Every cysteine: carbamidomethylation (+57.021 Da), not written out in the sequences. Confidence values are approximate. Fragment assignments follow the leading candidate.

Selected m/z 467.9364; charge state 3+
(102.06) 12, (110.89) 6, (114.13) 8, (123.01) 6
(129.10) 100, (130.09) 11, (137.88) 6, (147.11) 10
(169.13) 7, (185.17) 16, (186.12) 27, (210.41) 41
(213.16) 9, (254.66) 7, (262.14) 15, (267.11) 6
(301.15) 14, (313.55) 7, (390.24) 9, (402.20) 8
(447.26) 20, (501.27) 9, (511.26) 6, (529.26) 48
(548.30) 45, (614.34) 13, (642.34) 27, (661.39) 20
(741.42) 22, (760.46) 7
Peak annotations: [(147.11, "y1 +K"), (262.14, "y2 +D"), (390.24, "y3 +K"), (447.26, "y4 +G"), (548.30, "y5 +T"), (661.39, "y6 +L"), (760.46, "y7 +V"), (186.12, "b2 +KG"), (301.15, "b3 +D"), (529.26, "b5 +EV"), (642.34, "b6 +I"), (741.42, "b7 +V"), (129.10, "y1-H2O"), (130.09, "y1-NH3"), (511.26, "b5-H2O"), (501.27, "a5"), (185.17, "int. VI-CO"), (213.16, "int. VI"), (402.20, "int. TGKD"), (102.06, "imm(E)")]
Possible peptides:
1. KGDEVIVLTGKDK (confident, 99%)
Modifications: none
Calculated monoisotopic mass: 1400.7875 Da
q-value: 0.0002
Protein match: Large ribosomal subunit protein uL24 (rplX, Q0K630)
Protein's organism: Cupriavidus necator
Residues the ladder does not order: K1-G2, E4-V5

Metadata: This sample is of Cupriavidus necator H16 origin. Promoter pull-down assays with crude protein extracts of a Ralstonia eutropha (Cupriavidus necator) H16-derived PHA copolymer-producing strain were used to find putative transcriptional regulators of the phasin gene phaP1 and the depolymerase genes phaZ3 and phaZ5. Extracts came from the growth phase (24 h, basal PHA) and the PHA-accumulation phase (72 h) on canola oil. Recorded for this sample: strain: Re2058/pCB113 (derived from H16); material: promoter pull-down eluate from crude protein extract; medium: mineral salts medium with canola oil and urea; treatment: promoter DNA pull-down. Enzyme used for proteolysis: trypsin. Spectra from Q Exactive HF. Fragments with a clear isotope pattern were recalculated as singly charged ions.